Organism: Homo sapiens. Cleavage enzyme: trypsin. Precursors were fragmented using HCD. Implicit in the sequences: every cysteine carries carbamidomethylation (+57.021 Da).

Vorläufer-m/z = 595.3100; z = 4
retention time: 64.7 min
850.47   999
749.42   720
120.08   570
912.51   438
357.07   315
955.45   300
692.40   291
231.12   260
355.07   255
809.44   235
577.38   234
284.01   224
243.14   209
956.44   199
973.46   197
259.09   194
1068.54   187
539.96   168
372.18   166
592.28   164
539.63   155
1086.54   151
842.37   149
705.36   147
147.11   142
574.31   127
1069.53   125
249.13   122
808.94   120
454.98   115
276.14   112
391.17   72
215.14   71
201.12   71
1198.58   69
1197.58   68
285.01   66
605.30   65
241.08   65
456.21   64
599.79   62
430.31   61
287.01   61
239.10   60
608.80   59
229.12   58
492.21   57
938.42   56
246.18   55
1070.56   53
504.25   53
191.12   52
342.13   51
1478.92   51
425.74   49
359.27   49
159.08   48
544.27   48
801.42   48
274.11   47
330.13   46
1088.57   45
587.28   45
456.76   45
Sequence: EFNGQHFILEEAITGDFALVK, firm, 99%
PTMs: none
Chemical formula: C110H164N26O33
Mass error: +6.5 ppm
Intensity explained: 59%
Bond coverage: 11 of 20
From protein: Succinyl-CoA:3-ketoacid coenzyme A transferase 1, mitochondrial (OXCT1, P55809)
Species: Homo sapiens
Precursor neutral mass: 2377.211 Da
Fragment annotation:
m/z 850.47: y8
m/z 749.42: y7
m/z 120.08: immonium F
m/z 955.45: b8-H2O
m/z 692.40: y6
m/z 577.38: y5
m/z 243.14: int LE
m/z 956.44: b8-NH3
m/z 973.46: b8
m/z 259.09: int EE
m/z 1068.54: b9-H2O
m/z 372.18: int LEE
m/z 1086.54: b9
m/z 842.37: b7-H2O
m/z 147.11: y1
m/z 1069.53: b9-NH3
m/z 249.13: a2
m/z 391.17: b3
m/z 215.14: int IT
m/z 1198.58: b10-H2O 13C
m/z 1197.58: b10-H2O
m/z 241.08: int EE-H2O
m/z 599.79: b10-NH3^2
m/z 430.31: y4
m/z 246.18: y2
m/z 425.74: y8^2
m/z 359.27: y3
m/z 159.08: int TG
m/z 274.11: int TGD
m/z 330.13: int EEA